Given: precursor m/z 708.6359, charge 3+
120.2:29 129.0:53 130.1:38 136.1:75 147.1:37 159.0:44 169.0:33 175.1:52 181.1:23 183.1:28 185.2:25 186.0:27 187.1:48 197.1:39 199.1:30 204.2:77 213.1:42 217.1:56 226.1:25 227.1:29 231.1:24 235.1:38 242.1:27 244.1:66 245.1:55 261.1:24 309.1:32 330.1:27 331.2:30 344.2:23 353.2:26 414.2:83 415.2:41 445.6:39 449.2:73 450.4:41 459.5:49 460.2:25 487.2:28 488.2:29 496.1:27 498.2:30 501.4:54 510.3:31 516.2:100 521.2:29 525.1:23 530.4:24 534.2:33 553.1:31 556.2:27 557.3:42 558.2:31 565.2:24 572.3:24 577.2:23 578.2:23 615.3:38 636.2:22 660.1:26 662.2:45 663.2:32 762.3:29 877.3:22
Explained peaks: no assignments
Candidate: unassigned

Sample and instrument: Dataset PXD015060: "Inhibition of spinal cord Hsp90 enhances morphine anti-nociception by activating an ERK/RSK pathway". Sampled organism(s): Mus musculus. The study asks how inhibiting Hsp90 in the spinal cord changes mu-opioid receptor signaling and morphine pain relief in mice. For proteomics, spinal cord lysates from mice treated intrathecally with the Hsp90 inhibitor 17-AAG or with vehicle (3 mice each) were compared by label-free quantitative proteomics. Conditions of this sample: material: spinal cord lysate; extract: SDS-PAGE gel slice, in-gel trypsin digest. Source instrument: Orbitrap Fusion Lumos. Fragments were measured at unit resolution, so match them within 0.5 m/z.